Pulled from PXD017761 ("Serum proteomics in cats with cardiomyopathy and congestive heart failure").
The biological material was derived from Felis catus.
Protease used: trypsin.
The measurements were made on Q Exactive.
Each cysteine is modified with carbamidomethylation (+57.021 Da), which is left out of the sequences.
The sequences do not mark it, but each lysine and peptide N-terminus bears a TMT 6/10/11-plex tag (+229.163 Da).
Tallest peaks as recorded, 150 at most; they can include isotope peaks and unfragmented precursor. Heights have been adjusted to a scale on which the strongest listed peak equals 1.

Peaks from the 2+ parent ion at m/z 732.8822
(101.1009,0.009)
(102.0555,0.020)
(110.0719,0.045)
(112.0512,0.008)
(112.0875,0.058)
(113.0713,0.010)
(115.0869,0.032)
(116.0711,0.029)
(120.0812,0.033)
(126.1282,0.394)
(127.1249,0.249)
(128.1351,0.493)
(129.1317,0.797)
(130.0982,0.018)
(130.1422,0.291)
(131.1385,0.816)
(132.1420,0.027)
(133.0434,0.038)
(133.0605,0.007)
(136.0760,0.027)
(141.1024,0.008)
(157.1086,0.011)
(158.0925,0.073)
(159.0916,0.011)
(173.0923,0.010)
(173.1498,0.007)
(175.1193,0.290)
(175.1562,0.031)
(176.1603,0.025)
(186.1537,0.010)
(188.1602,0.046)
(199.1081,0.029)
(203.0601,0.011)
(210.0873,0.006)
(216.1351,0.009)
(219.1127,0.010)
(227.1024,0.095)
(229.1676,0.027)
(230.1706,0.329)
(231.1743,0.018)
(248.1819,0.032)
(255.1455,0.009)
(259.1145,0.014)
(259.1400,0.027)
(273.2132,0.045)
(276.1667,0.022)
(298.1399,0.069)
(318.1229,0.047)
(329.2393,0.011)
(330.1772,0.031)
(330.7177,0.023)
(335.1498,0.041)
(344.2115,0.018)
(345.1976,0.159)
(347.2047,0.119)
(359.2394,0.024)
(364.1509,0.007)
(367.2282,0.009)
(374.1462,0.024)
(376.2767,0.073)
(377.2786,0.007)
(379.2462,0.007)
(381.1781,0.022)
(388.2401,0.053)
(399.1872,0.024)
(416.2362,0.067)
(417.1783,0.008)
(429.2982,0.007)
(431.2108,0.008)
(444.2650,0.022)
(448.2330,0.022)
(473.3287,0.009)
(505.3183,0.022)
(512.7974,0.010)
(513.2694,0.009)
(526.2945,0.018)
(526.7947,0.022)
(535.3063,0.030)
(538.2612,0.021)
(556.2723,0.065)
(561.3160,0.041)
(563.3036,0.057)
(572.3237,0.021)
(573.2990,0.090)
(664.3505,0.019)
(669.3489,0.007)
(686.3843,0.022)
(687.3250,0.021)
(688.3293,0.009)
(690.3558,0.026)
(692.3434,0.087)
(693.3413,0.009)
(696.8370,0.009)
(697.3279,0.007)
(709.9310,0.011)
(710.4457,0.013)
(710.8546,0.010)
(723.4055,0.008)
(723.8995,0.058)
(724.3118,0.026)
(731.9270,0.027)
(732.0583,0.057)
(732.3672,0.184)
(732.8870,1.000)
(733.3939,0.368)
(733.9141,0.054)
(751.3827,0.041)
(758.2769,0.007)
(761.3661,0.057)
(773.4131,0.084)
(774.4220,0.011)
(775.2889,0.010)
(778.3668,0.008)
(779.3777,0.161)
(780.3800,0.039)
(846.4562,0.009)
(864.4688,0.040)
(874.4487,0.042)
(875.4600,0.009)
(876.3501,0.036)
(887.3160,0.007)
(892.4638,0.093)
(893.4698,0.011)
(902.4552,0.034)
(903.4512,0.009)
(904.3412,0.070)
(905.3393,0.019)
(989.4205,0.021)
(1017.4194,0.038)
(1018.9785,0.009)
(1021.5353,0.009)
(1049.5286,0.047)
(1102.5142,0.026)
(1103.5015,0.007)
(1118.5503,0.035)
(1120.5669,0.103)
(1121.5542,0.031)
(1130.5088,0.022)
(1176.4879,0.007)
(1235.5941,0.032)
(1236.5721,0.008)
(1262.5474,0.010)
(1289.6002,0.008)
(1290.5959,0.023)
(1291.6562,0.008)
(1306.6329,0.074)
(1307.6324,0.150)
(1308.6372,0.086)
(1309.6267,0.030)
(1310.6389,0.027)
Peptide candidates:
* DAFESIPEATR, very high, 99%
Calculated monoisotopic mass: 1463.7459 Da
Error: +2.7 ppm
Matched intensity: 61%
Backbone bonds with an ion: 9 of 10
Interpreted peaks: 102.0555 Imm-E, 112.0875 Imm-R-NH3, 120.0812 Imm-F, 126.1282 reporter, 127.1249 reporter, 128.1351 reporter, 129.1317 reporter, 130.1422 reporter, 131.1385 reporter, 132.1420 reporter iso1, 157.1086 y1-H2O, 158.0925 y1-NH3, 173.0923 int(AT), 175.1193 y1, 199.1081 int(PE-CO), 219.1127 int(AF), 227.1024 int(PE), 230.1706 tag ion, 231.1743 tag ion iso1, 259.1400 y2-NH3, 276.1667 y2, 298.1399 int(PEA), 330.1772 y3-NH3, 345.1976 b1, 347.2047 y3, 364.1509 int(FES), 388.2401 a2, 399.1872 int(PEAT), 416.2362 b2, 535.3063 a3, 556.2723 y5-NH3, 563.3036 b3, 573.2990 y5, 664.3505 a4, 686.3843 y6, 692.3434 b4, 693.3413 b4 iso1, 751.3827 a5, 761.3661 b5-H2O, 773.4131 y7, 774.4220 y7 iso1, 779.3777 b5, 780.3800 b5 iso1, 864.4688 a6, 874.4487 b6-H2O, 875.4600 b6-H2O iso1, 892.4638 b6, 893.4698 b6 iso1, 902.4552 y8, 903.4512 y8 iso1, 1049.5286 y9, 1118.5503 b8, 1120.5669 y10